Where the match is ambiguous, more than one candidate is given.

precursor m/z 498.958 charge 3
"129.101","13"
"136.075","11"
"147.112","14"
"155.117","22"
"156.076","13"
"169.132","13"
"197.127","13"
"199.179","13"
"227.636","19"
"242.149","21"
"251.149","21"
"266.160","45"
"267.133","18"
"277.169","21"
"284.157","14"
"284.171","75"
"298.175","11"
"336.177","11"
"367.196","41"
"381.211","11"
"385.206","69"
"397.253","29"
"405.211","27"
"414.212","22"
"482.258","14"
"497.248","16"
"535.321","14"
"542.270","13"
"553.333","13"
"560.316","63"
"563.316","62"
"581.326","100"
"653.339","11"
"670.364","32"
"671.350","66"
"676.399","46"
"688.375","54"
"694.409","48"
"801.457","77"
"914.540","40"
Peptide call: [Delta:H(2)C(2)]-EKTPVLLQYLHK, 0.90
PTMs: an acetaldehyde adduct on the N-terminus | Calculated monoisotopic mass: 1493.8606 Da | Intensity explained: 86% | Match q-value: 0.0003 | Taxon: Flavobacterium johnsoniae
Identified fragments: 581.326 -> b5+, 801.457 -> y6+, 284.171 -> y2+, 385.206 -> b3+, 671.350 -> y5-NH3+, 560.316 -> y4+, 563.316 -> b5-H2O+, 688.375 -> y5+, 694.409 -> b6+, 676.399 -> b6-H2O+, 266.160 -> y2-H2O+, 367.196 -> b3-H2O+, 914.540 -> y7+, 397.253 -> y3+, 405.211 -> int LQY, 414.212 -> int YLH, 251.149 -> int LH, 242.149 -> int LQ, 267.133 -> b2-NH3+, 284.157 -> b2+, 482.258 -> b4+, 147.112 -> y1+, 169.132 -> int PV-CO, 553.333 -> a5+, 542.270 -> int QYLH, 197.127 -> int PV, 129.101 -> y1-H2O+, 298.175 -> int TPV, 336.177 -> y5-NH3++, 136.075 -> immonium Y

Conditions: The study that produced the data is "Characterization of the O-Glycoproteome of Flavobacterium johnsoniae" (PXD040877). The material is from Flavobacterium johnsoniae UW101. Recorded for this sample: strain: UW101; material: soluble fraction; extract: SDS-PAGE gel bands, trypsin digest. Enzyme: trypsin. Measurements were performed with Orbitrap Fusion Lumos as the instrument.